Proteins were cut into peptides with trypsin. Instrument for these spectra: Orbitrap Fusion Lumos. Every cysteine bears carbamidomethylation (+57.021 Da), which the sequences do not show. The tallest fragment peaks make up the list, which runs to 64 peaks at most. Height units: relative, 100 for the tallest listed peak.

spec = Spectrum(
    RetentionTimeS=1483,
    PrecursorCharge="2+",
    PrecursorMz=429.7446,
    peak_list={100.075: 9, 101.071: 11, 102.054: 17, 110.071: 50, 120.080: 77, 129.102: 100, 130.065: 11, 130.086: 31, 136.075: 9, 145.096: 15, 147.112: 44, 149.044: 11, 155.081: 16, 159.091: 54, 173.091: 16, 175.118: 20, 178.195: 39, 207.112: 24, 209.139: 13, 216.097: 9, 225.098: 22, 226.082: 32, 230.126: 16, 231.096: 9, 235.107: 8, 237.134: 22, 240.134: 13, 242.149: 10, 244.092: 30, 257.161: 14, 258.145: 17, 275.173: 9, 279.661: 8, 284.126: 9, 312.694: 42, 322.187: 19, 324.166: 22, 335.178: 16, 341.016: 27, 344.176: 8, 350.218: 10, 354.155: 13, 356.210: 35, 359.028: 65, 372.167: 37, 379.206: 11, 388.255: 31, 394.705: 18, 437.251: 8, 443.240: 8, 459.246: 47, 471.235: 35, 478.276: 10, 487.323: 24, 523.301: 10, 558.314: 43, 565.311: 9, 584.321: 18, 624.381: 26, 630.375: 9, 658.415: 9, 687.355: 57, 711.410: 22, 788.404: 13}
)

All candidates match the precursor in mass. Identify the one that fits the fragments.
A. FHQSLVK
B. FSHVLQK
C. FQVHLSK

Option B. Matching b and y ions: 3 for A, 12 for B and 3 for C.

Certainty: very high
Labelled peaks: 101.07 [immonium Q] | 110.07 [immonium H] | 120.08 [immonium F] | 129.10 [y(1)-18] | 130.09 [y(1)-17] | 147.11 [y(1)] | 207.11 [a(2)] | 235.11 [b(2)] | 257.16 [y(2)-18] | 258.15 [y(2)-17] | 275.17 [y(2)] | 312.69 [y(5)^2+] | 324.17 [int(SHV)] | 350.22 [int(HVL)] | 354.16 [b(3)-18] | 356.21 [y(6)^2+] | 372.17 [b(3)] | 388.26 [y(3)] | 437.25 [int(SHVL)] | 443.24 [a(4)] | 471.24 [b(4)] | 478.28 [int(HVLQ)] | 487.32 [y(4)] | 584.32 [b(5)] | 624.38 [y(5)] | 711.41 [y(6)]